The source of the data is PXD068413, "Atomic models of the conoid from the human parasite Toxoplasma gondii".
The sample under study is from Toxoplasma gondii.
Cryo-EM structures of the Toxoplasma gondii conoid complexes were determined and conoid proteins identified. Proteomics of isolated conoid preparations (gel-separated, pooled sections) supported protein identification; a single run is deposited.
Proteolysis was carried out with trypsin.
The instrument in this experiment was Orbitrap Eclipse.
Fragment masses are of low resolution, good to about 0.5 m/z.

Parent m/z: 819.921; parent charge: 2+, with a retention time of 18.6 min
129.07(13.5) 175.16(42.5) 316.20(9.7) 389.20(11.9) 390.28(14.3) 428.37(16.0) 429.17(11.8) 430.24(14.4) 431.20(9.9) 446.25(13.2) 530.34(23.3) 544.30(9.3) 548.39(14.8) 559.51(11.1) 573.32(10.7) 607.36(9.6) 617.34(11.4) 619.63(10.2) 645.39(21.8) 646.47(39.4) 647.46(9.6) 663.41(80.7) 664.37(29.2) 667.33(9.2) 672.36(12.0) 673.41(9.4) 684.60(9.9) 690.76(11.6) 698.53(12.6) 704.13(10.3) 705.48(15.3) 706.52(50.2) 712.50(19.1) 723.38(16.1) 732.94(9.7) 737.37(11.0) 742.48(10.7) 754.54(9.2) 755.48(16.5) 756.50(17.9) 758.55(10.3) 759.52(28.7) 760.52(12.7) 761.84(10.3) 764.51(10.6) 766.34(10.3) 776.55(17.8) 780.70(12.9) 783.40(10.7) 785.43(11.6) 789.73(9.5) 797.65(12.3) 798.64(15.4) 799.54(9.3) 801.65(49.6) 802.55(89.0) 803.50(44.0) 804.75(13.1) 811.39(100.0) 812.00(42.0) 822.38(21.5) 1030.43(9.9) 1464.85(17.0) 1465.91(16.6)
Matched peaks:
175.16,y1 +R
706.52,y13^2
428.37,b4
1464.85,b14
764.51,y6-NH3
754.54,b8-NH3
129.07,a1
667.33,b7-NH3 or y5-NH3
684.60,y5 or b7
732.94,b14^2 or y14-H2O^2
811.39,precursor-H2O^2
1465.91,b14 M+1
Match: RAAEQAGSSPSFFKR
Chance of being right: 0.90
Other candidates: -
PTMs: none
Molecular formula: C71H111N23O22
Monoisotopic mass: 1637.8274 Da
Backbone bonds with an ion: 3 of 14
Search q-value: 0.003
Taxon: Toxoplasma gondii
Measured neutral mass: 1637.827 Da
Order taken from the database: R1-A2, A3-E4, Q5-K14